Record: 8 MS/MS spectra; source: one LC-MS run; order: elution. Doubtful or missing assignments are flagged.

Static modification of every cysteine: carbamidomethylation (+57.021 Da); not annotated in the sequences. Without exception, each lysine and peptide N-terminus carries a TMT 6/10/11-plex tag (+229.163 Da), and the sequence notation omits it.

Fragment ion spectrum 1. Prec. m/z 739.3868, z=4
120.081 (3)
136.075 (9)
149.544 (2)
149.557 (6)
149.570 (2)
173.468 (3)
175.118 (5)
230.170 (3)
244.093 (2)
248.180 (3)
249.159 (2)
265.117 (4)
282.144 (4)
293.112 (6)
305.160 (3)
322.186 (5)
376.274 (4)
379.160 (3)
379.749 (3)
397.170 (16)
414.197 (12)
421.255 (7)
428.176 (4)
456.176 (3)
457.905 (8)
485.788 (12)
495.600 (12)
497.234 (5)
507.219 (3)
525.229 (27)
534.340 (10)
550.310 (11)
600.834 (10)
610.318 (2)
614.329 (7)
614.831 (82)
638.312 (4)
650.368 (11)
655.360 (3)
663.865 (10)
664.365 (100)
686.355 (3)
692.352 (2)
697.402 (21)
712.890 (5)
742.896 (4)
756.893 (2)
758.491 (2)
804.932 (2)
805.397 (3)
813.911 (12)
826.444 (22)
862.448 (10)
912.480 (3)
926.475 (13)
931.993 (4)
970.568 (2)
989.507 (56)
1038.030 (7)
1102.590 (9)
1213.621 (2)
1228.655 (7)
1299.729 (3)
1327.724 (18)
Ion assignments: 175.118 y1 +R, 322.186 y2 +F, 421.255 y3 +V, 534.340 y4 +I, 697.402 y5 +Y, 826.444 y6 +E, 989.507 y7 +Y, 1102.590 y8 +I, 813.911 y13++, 758.491 b3 +KGN, 379.749 b3++, 970.568 b5 +PD, 485.788 b5++, 550.310 b6++ +E, 1228.655 b7 +E, 614.831 b7++, 1327.724 b8 +V, 664.365 b8++, 712.890 b9++ +P, 804.932 b11++ +PS, 862.448 b12++ +D, 926.475 b13++ +Q, 305.160 y2-NH3, 1213.621 y9-NH3, 805.397 y13-NH3++, 655.360 b8-H2O++, 1299.729 a8, 244.093 DQ internal, 265.117 YE-CO internal, 282.144 PPS internal, 293.112 YE internal, 397.170 PPSD internal, 428.176 PSDQ internal, 456.176 YEY internal, 525.229 PPSDQ internal, 638.312 PPSDQI internal, 120.081 immonium F, 136.075 immonium Y, 230.170 tag ion
Interpretation: KGNPDEEVPPSDQIYEYIVFR isolated at M+1
Confidence: 0.99
Close rivals: none in contention
Formula: C129[13C]8H207N29[15N]2O41 | Theoretical neutral mass: 2952.5275 Da | Observed mass: 2953.518 Da (M+1 peak) | Order taken from the database: K1-N3, P4-D5, P10-S11

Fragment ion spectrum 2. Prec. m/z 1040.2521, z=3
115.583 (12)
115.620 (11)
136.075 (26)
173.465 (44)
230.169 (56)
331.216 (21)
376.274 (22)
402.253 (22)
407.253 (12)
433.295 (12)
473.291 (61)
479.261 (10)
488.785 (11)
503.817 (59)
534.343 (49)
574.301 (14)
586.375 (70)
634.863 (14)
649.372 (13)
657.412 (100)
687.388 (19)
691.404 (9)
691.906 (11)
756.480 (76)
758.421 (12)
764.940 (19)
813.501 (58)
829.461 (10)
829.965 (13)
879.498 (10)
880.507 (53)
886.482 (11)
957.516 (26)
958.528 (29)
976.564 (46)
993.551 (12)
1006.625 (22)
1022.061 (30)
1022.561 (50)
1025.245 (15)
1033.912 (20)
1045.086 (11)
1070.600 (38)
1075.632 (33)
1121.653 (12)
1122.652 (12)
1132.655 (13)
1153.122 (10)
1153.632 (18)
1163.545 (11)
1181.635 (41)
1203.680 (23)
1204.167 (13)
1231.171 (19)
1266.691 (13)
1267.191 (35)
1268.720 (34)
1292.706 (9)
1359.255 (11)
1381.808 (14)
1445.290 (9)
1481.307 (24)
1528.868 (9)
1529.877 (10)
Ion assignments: 376.274 y1 +K, 433.295 y2 +G, 534.343 y3 +T, 649.372 y4 +D, 1006.625 y5 +K, 503.817 y5++, 1121.653 y6 +D, 1268.720 y7 +F, 634.863 y7++, 1381.808 y8 +I, 691.404 y8++, 1528.868 y9 +F, 764.940 y9++, 829.461 y10++ +E, 993.551 y14++, 1022.061 y15++ +G, 1153.122 y17++ +YV, 1181.635 y18++ +G, 1231.171 y19++ +V, 1266.691 y20++ +A, 331.216 b1 +T, 402.253 b2 +A, 473.291 b3 +A, 586.375 b4 +L, 657.412 b5 +A, 756.480 b6 +V, 813.501 b7 +G, 976.564 b8 +Y, 1075.632 b9 +V, 1132.655 b10 +G, 1203.680 b11 +A, 1292.706 b21++, 1033.912 precursor-H2O+++, 136.075 immonium Y, 230.169 tag ion, 691.906 y8++ isotope, 829.965 y10++ isotope, 1022.561 y15++ isotope, 1122.652 y6 isotope, 1153.632 y17++ isotope, 1267.191 y20++ isotope, 1529.877 y9 isotope
Interpretation: TAALAVGYVGAGTVEFIFDKDTGK isolated at M+1
Confidence: 0.99
Close rivals: none in contention
Formula: C135[13C]12H232N29[15N]3O41 | Theoretical neutral mass: 3116.7366 Da | Observed mass: 3117.734 Da (M+1 peak) | Order taken from the database: G12-V14

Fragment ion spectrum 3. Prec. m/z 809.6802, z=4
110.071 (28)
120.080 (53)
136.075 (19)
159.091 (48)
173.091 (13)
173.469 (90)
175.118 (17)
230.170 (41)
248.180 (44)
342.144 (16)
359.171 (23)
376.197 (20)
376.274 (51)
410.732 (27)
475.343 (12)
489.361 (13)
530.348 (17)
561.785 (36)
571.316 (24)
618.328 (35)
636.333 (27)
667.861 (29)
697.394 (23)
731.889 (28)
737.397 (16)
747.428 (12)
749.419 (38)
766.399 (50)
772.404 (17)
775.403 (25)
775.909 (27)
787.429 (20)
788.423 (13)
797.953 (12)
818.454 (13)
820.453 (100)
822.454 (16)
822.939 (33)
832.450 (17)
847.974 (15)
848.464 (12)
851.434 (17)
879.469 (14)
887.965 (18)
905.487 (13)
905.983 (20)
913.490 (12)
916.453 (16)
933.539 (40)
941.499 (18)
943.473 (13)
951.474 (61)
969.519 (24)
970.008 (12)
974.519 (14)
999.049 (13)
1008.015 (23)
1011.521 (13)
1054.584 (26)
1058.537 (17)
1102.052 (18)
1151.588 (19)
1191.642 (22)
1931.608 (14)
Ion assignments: 175.118 y1 +R, 571.316 y5, 941.499 y8 +ELQ, 1054.584 y9 +L, 1191.642 y10 +H, 851.434 y15++, 951.474 y17++ +AE, 1008.015 y18++ +I, 1058.537 y19++ +T, 1102.052 y20++ +S, 1151.588 y21++ +V, 636.333 b3 +GYW, 749.419 b4 +I, 820.453 b5 +A, 933.539 b6 +I, 618.328 b3-H2O, 110.071 immonium H, 136.075 immonium Y, 159.091 immonium W, 230.170 tag ion
Interpretation: GYWIAIVSTIAETSANHHLELQPGLER isolated at M+1
Confidence: 0.99
Close rivals: none in contention
Formula: C143[13C]4H229N38[15N]O43 | Theoretical neutral mass: 3233.7036 Da | Observed mass: 3234.692 Da (M+1 peak) | Order taken from the database: G1-W3, A11-E12, T13-H17, E20-Q22, P23-E26

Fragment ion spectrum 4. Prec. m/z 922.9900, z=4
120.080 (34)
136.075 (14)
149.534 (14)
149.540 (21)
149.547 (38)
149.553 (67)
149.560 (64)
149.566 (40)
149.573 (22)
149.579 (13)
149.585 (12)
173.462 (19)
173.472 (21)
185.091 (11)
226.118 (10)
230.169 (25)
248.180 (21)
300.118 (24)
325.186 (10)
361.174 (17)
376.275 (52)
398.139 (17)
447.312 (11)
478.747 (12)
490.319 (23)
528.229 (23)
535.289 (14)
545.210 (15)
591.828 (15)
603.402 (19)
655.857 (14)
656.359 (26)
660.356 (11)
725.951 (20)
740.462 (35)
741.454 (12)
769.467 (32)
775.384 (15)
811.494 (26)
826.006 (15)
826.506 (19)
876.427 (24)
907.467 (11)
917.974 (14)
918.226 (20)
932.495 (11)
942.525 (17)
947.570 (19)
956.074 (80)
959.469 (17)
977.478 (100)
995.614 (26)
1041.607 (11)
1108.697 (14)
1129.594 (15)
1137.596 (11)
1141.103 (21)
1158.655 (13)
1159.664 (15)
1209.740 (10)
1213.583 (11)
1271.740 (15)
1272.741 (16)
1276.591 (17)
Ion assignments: 376.275 y1 +K, 490.319 y2 +N, 603.402 y3 +I, 740.462 y4 +H, 811.494 y5 +A, 995.614 y7 +AL, 1108.697 y8 +L, 1209.740 y9 +T, 725.951 y12++ +GAL, 769.467 y13++ +S, 826.006 y14++ +I, 1041.607 y18++, 1129.594 y30+++, 660.356 b4, 775.384 b5 +D, 876.427 b6 +T, 977.478 b7 +T, 1276.591 b10 +PSD, 959.469 b7-H2O, 917.974 precursor-H2O++++, 918.226 precursor-NH3++++, 300.118 PSD internal, 528.229 PSDLD internal, 230.169 tag ion, 826.506 y14++ isotope
Interpretation: ALMDDTTPSDLDTTTTQISGALTLALAHINK isolated at M+2
Confidence: 0.90
Close rivals: ALMDDTTPSDLDTTTTQ(+0.98)ISGALTLALAHINK isolated at M+1 [0.10]
Either deamidation, or the instrument picked a heavier isotope.
Formula: C153[13C]8H270N38[15N]2O55S | Theoretical neutral mass: 3685.9490 Da | Observed mass: 3687.931 Da (M+2 peak) | Order taken from the database: L2-D4, P8-D10, L11-T13, T14-Q17, G20-L22, A25-L26

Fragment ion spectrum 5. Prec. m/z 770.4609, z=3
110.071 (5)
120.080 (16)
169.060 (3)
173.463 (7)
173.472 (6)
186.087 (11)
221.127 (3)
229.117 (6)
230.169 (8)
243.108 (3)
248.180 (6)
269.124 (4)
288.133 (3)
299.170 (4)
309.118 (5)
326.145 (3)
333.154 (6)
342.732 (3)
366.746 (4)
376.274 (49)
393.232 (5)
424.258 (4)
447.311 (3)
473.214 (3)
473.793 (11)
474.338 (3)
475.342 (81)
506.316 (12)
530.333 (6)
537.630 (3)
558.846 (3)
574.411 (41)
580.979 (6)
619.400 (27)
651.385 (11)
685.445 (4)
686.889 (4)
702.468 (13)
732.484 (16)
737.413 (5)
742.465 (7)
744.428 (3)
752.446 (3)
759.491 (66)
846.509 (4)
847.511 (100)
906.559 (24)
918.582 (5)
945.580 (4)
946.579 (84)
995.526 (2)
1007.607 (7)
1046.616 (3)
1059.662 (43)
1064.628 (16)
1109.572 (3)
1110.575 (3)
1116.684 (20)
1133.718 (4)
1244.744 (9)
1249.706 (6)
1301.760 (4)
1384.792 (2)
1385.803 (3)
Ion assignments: 376.274 y1 +K, 475.342 y2 +V, 574.411 y3 +V, 702.468 y4 +Q, 759.491 y5 +G, 906.559 y6 +F, 1007.607 y7 +T, 1064.628 y8 +G, 1249.706 y10 +GQ, 393.232 b1 +Y, 506.316 b2 +L, 619.400 b3 +I, 732.484 b4 +L, 847.511 b5 +D, 946.579 b6 +V, 1059.662 b7 +L, 1116.684 b8 +G, 1244.744 b9 +Q, 1301.760 b10 +G, 685.445 y4-NH3, 742.465 y5-NH3, 1046.616 y8-H2O, 1384.792 b11-H2O, 918.582 a6, 186.087 GQ internal, 229.117 LD internal, 243.108 GQG internal, 299.170 LGQ internal, 333.154 FGQ internal, 120.080 immonium F, 230.169 tag ion, 1385.803 b11-H2O isotope
Interpretation: YLILDVLGQGTFGQVVK isolated at M+1
Confidence: 0.99
Close rivals: none in contention
Formula: C103[13C]8H180N22[15N]2O28 | Theoretical neutral mass: 2307.3608 Da | Observed mass: 2308.361 Da (M+1 peak) | Order taken from the database: none

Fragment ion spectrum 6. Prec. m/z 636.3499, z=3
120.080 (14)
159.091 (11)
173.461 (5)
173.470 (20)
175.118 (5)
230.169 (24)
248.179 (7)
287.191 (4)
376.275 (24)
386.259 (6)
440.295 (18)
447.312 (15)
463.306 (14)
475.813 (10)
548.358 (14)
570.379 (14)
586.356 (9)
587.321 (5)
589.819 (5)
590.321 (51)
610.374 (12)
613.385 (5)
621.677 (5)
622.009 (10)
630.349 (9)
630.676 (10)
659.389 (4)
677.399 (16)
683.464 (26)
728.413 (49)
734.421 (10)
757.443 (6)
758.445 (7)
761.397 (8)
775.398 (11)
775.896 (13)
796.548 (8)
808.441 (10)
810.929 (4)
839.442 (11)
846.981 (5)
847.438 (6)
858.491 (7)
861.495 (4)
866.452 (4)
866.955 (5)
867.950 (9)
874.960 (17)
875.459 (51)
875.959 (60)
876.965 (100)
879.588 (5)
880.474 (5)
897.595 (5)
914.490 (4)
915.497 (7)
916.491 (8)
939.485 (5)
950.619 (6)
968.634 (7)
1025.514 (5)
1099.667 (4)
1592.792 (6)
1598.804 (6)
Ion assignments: none
Interpretation: no peptide assigned
Observed mass: 1906.028 Da

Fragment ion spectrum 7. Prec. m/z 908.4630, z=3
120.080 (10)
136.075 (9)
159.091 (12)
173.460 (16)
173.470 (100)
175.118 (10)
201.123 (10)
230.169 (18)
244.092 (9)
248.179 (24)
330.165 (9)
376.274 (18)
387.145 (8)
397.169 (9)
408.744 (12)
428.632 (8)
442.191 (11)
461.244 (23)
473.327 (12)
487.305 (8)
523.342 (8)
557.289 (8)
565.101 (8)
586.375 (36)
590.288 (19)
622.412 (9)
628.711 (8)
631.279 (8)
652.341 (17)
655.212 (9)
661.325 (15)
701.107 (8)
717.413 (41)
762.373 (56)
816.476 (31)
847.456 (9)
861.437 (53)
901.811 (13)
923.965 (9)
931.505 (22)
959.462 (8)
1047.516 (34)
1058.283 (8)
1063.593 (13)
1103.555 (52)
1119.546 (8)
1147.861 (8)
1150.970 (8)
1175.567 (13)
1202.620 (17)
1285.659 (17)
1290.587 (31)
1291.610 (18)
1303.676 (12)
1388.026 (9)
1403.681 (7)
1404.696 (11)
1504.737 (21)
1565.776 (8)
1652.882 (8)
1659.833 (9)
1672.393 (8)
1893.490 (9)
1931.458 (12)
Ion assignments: 175.118 y1 +R, 461.244 y4 +GTQ, 590.288 y5 +E, 661.325 y6 +A, 762.373 y7 +T, 861.437 y8 +V, 487.305 b3 +GSL, 586.375 b4 +V, 717.413 b5 +M, 816.476 b6 +V, 931.505 b7 +D, 1103.555 b9 +GD, 1202.620 b10 +V, 1303.676 b11 +T, 1659.833 b14 +IDQ, 1285.659 b11-H2O, 201.123 SL internal, 244.092 DQ internal, 330.165 TID internal, 159.091 immonium W, 230.169 tag ion
Interpretation: GSLVMVDGDVTIDQW(+15.99)VTAEGTQR isolated at M+1
Confidence: 0.90
Close rivals: none in contention
Formula: C113[13C]4H189N30[15N]O41S | Theoretical neutral mass: 2721.3483 Da | Observed mass: 2722.367 Da (M+1 peak) | Order taken from the database: G1-L3, G8-D9, I12-Q14, G20-Q22

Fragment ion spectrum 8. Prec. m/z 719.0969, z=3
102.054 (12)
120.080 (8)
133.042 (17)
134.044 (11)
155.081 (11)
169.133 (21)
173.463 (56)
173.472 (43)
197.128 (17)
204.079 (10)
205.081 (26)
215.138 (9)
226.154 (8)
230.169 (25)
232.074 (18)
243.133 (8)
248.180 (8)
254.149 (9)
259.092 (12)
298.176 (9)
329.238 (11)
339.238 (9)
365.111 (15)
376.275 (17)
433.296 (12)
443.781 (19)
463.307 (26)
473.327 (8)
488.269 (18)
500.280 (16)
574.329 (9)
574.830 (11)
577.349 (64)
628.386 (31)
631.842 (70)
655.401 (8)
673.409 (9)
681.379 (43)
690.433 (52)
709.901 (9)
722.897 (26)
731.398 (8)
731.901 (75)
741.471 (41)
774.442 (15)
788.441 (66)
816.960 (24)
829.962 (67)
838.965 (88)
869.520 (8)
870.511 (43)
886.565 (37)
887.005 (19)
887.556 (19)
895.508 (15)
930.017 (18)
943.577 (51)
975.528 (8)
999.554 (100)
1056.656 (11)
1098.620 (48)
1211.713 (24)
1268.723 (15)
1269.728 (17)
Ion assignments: 376.275 y1 +K, 463.307 y2 +S, 577.349 y3 +N, 690.433 y4 +L, 443.781 y6++ +PV, 943.577 y7 +G, 1056.656 y8 +L, 329.238 b1 +V, 628.386 b4 +EGL, 741.471 b5 +L, 870.511 b6 +E, 999.554 b7 +E, 1098.620 b8 +V, 1211.713 b9 +L, 1268.723 b10 +G, 673.409 y4-NH3, 869.520 y6-NH3, 254.149 GPV internal, 102.054 immonium E, 230.169 tag ion, 1269.728 b10 isotope
Interpretation: VEGLLEEVLGPVLNSK isolated at M+1
Confidence: 0.99
Close rivals: none in contention
Formula: C92[13C]8H170N20[15N]2O29 | Theoretical neutral mass: 2153.2713 Da | Observed mass: 2154.269 Da (M+1 peak) | Order taken from the database: E2-L4, P11-V12

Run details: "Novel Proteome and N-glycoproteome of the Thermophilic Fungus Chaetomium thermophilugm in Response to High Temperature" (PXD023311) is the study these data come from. Sample from Thermochaetoides thermophila. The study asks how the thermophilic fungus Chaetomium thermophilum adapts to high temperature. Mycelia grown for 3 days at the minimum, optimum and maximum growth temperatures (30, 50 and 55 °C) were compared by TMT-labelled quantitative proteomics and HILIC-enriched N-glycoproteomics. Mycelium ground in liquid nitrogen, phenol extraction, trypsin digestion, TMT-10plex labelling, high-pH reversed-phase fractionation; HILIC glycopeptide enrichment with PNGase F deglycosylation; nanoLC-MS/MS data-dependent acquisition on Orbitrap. Conditions of this sample: strain: CGMCC 3.17990; material: mycelium; medium: CCM medium; time: 3 days growth; temperature: 30, 50 and 55 °C mixed in one TMT set; fraction: 14. The protein sample was treated with trypsin for digestion. The instrument was Q Exactive Plus, and the fragmentation method was HCD.